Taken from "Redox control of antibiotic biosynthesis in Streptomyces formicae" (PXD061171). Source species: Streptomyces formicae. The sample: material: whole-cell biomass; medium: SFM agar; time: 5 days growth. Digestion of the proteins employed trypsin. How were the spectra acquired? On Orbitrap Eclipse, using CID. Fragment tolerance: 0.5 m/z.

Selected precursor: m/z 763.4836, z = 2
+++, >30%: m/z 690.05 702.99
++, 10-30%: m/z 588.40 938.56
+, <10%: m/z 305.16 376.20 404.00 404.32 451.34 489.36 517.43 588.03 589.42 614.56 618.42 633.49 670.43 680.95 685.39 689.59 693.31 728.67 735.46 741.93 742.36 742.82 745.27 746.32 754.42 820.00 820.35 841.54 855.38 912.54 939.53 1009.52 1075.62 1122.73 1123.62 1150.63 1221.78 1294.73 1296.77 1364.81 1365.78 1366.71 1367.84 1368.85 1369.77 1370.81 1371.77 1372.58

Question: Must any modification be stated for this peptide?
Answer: Reportable modification: yes; a TMTpro tag on the N-terminus and a TMTpro tag on K9.

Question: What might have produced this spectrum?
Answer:
  [TMTpro]-VLAPGVAYK[TMTpro] | 99%

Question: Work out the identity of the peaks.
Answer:
376.20: a1
404.32: b1
451.34: y1
489.36: a2
517.43: b2
588.40: b3
589.42: b3+i
614.56: y2
754.42: precursor-18^2
912.54: b7
938.56: y6
939.53: y6+i
1009.52: y7
1075.62: b8
1122.73: y8
1123.62: y8+i